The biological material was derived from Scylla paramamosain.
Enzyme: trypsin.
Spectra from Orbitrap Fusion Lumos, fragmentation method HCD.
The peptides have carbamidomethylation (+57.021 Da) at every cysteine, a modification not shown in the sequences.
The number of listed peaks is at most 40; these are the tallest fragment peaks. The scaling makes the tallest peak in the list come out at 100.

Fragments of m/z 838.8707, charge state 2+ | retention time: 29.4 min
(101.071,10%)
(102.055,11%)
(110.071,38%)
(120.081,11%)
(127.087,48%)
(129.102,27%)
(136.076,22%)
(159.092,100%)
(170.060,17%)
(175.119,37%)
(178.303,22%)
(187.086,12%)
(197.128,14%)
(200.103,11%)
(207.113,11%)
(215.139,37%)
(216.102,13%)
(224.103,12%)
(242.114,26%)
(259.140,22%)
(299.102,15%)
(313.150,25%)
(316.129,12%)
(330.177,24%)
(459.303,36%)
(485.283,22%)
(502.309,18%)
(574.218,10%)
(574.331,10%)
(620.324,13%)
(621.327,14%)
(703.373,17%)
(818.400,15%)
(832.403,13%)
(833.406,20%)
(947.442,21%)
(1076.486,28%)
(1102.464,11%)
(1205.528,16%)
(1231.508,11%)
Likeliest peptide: no confident match